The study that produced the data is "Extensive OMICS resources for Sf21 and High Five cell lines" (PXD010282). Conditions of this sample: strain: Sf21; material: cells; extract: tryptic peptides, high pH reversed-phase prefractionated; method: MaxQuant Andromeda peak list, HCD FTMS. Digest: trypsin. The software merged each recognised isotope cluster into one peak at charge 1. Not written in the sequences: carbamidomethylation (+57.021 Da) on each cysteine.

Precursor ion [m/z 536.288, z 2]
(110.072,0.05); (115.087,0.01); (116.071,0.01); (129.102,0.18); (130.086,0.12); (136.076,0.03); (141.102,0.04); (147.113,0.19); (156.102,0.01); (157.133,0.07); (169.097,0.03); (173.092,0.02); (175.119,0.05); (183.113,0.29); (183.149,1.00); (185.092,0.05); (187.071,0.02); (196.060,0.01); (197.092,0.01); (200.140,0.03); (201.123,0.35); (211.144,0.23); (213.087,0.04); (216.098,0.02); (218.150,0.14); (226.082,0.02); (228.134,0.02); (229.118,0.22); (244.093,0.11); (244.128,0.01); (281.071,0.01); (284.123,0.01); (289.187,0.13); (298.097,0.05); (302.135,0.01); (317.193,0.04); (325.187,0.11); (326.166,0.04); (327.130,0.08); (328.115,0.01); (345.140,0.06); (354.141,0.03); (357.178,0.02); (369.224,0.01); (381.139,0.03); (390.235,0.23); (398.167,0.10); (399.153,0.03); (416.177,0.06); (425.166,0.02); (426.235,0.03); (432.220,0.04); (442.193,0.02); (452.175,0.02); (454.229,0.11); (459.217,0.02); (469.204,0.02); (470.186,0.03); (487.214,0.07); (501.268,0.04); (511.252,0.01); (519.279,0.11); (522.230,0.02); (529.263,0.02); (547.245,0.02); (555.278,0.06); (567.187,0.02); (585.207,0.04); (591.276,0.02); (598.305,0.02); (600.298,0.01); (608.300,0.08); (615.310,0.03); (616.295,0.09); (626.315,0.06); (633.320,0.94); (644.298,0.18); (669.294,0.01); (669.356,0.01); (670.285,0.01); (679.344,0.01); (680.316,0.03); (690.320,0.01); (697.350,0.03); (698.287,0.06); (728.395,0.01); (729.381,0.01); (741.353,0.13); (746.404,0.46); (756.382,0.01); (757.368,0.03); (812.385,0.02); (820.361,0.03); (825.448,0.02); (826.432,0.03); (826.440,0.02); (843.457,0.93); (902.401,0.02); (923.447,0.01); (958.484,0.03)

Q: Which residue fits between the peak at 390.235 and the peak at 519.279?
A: That is a gap of 129.044, so it matches glutamate (E) (residue mass 129.043).

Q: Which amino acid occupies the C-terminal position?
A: Lysine, written K.

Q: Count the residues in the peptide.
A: Peptide length = 10 residues.

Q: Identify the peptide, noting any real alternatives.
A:
#1 LDPINETAAK 0.99

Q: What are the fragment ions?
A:
ion	m/z
y1-H2O+	129.102
y1-NH3+	130.086
y1+	147.113
int(TA)	173.092
int(PI-CO)	183.149
int(DP-CO)	185.092
y2-H2O+	200.140
a2+	201.123
int(PI)	211.144
int(DP)	213.087
int(NE-CO)	216.098
y2+	218.150
int(NE-H2O)	226.082
int(IN)	228.134
b2+	229.118
int(NE)	244.093
int(TAA)	244.128
int(ETA-H2O)	284.123
y3+	289.187
int(ETA)	302.135
int(PIN)	325.187
int(NET-H2O)	327.130
int(NET)	345.140
int(INE)	357.178
y4+	390.235
int(NETA)	416.177
int(PINE)	454.229
y5-H2O+	501.268
y5+	519.279
int(PINET)	555.278
y6-H2O+	615.310
y6-NH3+	616.295
int(PINETA)	626.315
y6+	633.320
y7-H2O+	728.395
y7-NH3+	729.381
y7+	746.404
y8-H2O+	825.448
y8-NH3+	826.432
y8+	843.457
y9+	958.484

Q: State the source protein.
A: SFRICE_031676 (SFRICE_031676, A0A2H1W3L0, Spodoptera frugiperda), residues 175 to 184; the same sequence is also encoded elsewhere (other genes: 1).

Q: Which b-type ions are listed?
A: b2.